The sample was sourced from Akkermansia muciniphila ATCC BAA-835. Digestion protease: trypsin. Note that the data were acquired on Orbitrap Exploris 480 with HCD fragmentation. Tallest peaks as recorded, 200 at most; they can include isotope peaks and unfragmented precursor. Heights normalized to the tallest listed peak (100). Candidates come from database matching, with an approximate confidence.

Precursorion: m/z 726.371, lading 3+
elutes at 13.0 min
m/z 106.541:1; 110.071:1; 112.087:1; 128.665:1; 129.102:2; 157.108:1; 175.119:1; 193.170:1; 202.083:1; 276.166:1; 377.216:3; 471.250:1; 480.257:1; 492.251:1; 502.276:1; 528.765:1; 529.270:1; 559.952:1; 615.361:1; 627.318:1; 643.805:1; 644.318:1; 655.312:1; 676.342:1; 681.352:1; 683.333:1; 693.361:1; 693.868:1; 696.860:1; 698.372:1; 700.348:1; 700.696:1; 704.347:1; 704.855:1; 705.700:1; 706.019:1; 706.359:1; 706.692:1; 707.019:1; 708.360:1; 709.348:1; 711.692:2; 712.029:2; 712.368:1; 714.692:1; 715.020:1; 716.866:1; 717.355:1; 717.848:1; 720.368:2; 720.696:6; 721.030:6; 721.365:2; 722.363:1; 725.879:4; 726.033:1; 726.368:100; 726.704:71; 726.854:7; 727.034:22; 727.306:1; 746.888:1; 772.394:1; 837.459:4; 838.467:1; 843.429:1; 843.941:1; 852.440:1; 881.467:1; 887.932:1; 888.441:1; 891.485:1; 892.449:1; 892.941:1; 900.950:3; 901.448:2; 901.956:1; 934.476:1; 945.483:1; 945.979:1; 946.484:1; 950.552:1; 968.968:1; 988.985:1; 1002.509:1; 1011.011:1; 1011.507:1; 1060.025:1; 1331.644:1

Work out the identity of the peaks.
y(1) at 175.119; y(2) at 276.166; y(3) at 377.216; y(4) at 492.251; y(8) at 891.485; y(12)^2+ at 696.860; y(17)^2+ at 945.483; y(18)^2+ at 1011.011; b(8)^2+ at 471.250; b(9)^2+ at 528.765; b(11)^2+ at 643.805; b(15)^2+ at 843.429; b(16)^2+ at 900.950; y(1)-H2O at 157.108; y(6)-NH3 at 704.347; y(9)-H2O at 1002.509; y(16)-H2O^2+ at 887.932; y(16)-NH3^2+ at 888.441; b(16)-NH3^2+ at 892.449; precursor-H2O^3+ at 720.368; precursor-NH3^3+ at 720.696; precursor^3+ at 726.368; imm. R-NH3 at 112.087; b(9)^2+ 13C at 529.270; precursor-NH3^3+ 13C at 721.030; precursor-NH3^3+ 13C2 at 721.365; precursor^3+ 13C at 726.704; precursor^3+ 13C2 at 727.034; b(16)^2+ 13C at 901.448; b(16)^2+ 13C2 at 901.956; y(17)^2+ 13C at 945.979; y(17)^2+ 13C2 at 946.484; y(18)^2+ 13C at 1011.507

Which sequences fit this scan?
  RMPVTAERDTEGITKDTTR - 99%